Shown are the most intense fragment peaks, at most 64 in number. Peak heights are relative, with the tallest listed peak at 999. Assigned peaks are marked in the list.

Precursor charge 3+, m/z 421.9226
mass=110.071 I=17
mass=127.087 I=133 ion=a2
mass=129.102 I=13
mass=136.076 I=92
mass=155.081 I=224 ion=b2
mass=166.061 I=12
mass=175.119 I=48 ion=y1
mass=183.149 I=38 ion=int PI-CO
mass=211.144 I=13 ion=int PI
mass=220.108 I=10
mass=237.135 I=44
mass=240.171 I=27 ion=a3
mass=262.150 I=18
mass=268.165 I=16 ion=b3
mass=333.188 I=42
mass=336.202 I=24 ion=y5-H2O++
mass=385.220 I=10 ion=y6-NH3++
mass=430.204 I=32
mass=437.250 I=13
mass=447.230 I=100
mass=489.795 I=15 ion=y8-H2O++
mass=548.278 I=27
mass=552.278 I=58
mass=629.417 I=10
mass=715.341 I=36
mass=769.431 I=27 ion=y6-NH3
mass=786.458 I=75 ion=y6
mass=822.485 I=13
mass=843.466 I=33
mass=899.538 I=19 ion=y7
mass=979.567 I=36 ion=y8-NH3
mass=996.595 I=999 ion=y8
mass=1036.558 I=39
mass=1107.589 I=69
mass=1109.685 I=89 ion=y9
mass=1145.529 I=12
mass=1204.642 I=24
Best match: GPIPLPTRKER, 0.99
Molecular formula: C56H98N18O15; Calculated monoisotopic mass: 1262.7459 Da; Precursor error: +0.1 ppm; Matched intensity: 72%; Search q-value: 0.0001; Protein match: Small ribosomal subunit protein uS10 (rpsJ, P0A7R7); Protein positions: 38-48; Species: Escherichia coli; Measured neutral mass: 1262.746 Da; Residues the ladder does not order: G1-P2, P6-E10

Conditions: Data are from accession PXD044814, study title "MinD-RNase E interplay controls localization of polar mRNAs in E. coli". Source species: Escherichia coli. Experimental condition: strain: chi1488 (minicell-producing); material: minicells (cell poles); extract: anti-GFP pull-down of MS2-GFP-bound RNA, on-bead tryptic digest. Protein cleavage by trypsin. Run on Q Exactive Plus. Where isotope peaks gave a fragment's charge, it was converted to its singly charged m/z.